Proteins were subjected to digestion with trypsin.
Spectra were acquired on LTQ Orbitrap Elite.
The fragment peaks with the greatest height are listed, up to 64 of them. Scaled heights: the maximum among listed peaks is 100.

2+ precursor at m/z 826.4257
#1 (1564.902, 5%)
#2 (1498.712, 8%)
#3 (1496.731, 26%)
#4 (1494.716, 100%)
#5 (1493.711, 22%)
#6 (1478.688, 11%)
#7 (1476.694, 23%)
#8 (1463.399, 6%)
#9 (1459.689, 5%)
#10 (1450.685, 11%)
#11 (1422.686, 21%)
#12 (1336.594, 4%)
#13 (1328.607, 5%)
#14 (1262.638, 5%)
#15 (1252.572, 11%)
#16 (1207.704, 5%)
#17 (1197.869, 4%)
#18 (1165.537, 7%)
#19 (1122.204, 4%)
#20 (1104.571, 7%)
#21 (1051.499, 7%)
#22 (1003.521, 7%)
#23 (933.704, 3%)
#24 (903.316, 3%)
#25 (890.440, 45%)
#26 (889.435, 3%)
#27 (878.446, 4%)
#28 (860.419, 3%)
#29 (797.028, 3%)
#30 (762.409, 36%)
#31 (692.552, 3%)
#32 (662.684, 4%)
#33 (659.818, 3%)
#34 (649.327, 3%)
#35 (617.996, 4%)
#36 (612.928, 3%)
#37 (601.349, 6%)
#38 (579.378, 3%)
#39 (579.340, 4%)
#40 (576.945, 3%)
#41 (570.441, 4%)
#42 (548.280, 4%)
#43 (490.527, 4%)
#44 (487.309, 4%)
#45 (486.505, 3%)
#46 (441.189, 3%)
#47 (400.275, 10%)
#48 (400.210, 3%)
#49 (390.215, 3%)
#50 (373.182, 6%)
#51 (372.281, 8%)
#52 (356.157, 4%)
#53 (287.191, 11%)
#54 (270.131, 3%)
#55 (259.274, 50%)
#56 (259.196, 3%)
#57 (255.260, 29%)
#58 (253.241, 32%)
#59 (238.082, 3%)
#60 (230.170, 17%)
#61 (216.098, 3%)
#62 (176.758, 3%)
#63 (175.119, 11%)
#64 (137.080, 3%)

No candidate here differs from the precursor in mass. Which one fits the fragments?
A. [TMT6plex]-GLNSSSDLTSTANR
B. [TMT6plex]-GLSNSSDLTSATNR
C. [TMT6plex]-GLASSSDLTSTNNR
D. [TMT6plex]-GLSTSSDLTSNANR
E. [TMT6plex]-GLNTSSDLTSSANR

[TMT6plex]-GLSNSSDLTSATNR (B). Looking at matched b and y ions, we get 12 for A, 15 for B, 4 for C, 8 for D and 4 for E.

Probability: 0.99
Peak labels:
* 890.440 = b7
* 762.409 = y7
* 230.170 = intact tag
* 287.191 = b1
* 1252.572 = y12
* 175.119 = y1
* 400.275 = b2
* 372.281 = a2
* 1165.537 = y11
* 1104.571 = b9
* 1051.499 = y10
* 1003.521 = b8
* 601.349 = b4
* 373.182 = y3-NH3
* 1262.638 = b11
* 548.280 = y5
* 487.309 = b3
* 259.196 = a1
* 649.327 = y6